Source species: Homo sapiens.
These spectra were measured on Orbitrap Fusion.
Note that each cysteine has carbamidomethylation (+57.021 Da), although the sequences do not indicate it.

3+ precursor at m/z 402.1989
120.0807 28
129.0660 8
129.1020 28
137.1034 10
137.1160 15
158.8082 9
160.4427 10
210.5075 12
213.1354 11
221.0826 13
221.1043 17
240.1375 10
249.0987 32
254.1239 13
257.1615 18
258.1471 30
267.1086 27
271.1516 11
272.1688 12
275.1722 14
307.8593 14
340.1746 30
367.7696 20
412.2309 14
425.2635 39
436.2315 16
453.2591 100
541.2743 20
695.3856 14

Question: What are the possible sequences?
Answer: NRS[+79.9663]LIEHQK
Confidence in the match: 0.99

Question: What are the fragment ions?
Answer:
129.1020 → y1-H2O
254.1239 → b2-NH3
257.1615 → y2-H2O
258.1471 → y2-NH3
267.1086 → b4-H2O++
271.1516 → b2
275.1722 → y2
340.1746 → b3-H3PO4
412.2309 → y3
453.2591 → b4-H3PO4
541.2743 → y4
695.3856 → b6-H3PO4

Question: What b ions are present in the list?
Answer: b2.

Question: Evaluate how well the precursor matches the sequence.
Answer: We calculate m/z 402.1993, so the error is -1.0 ppm.

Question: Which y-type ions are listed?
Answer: y2, y3 and y4.